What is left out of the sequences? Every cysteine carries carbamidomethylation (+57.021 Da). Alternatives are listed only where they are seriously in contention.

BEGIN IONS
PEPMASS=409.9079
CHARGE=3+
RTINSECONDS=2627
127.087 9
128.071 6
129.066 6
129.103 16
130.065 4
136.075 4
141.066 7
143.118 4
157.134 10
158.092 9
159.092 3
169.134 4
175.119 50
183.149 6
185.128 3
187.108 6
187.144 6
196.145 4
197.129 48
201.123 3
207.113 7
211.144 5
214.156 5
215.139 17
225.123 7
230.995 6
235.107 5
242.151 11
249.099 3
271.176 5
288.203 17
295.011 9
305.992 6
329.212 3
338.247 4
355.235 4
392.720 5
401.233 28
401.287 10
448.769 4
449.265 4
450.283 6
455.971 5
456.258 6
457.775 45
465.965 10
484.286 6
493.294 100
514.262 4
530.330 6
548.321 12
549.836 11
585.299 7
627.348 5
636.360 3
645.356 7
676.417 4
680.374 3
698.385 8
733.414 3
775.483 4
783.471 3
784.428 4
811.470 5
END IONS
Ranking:
1. ELALRN[+0.9840]ELIR (0.99)
Chemical formula: C53H94N16O17
Mass error: +2.9 ppm
Intensity explained: 59%
Cleavages seen: 9 of 9
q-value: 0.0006
Residues the ladder does not order: none
Peak assignments: y8 2+ = 493.29; y1 = 175.12; y7 2+ = 457.78; y6 2+ = 401.23; y2 = 288.20; a2 = 215.14; y9 2+ = 549.84; y3 = 401.29; internal-LA-CO = 157.13; y1-NH3 = 158.09; b6 = 698.39; y5 = 645.36; b2-H2O = 225.12; y4 = 530.33; y8-H2O 2+ = 484.29; internal-ALRN[+0.9840] = 456.26; y6-NH3 2+ = 392.72; y5-H2O = 627.35; y2-NH3 = 271.18; y6-NH3 = 784.43; internal-LRN[+0.9840]E = 514.26; y7-NH3 2+ = 449.27; y7-H2O 2+ = 448.77; b6-H2O = 680.37; internal-LA = 185.13

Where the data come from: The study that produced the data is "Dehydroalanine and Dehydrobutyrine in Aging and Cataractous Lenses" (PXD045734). Biological source: Homo sapiens. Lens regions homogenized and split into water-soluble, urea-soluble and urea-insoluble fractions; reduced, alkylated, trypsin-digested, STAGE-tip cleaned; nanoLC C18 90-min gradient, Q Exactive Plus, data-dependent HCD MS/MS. Conditions of this sample: material: lens fiber cells; extract: urea-insoluble fraction; lens region: outer nucleus. Digested with trypsin. The fragments were produced by HCD.